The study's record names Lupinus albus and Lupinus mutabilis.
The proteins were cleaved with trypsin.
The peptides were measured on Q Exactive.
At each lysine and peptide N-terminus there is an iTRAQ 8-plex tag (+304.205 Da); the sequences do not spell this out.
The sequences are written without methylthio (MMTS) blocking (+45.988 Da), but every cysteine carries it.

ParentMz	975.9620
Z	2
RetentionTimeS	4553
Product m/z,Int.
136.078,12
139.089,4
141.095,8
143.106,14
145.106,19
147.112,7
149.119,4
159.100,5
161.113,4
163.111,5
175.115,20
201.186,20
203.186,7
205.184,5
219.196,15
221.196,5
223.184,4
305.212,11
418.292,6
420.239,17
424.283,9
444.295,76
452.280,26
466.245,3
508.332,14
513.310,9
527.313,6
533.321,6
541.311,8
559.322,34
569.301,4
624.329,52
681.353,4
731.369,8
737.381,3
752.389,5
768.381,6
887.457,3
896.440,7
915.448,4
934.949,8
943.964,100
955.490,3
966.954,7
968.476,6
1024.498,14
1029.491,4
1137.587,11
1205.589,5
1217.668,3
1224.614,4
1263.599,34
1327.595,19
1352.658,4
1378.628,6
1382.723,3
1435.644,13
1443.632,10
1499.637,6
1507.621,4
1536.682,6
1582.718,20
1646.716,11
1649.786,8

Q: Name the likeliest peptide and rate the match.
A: FGN(+0.98)GAYNTM(+15.99)DN(+0.98)GVLR 0.99

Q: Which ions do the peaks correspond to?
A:
- p-CH4SO++, 943.964
- y4, 444.295
- b3, 624.329
- y5, 559.322
- y12-CH4SO, 1263.599
- b1, 452.280
- y12, 1327.595
- y14-CH4SO, 1435.644
- immonium Y, 136.078
- b13-NH3, 1646.716
- tag ion, 305.212
- b11-CH4SO, 1443.632
- a1, 424.283
- p-H2O++, 966.954
- y14, 1499.637
- y13-CH4SO, 1378.628
- b5, 752.389
- b11, 1507.621
- b6, 915.448
- b7, 1029.491
- b4, 681.353
- a6, 887.457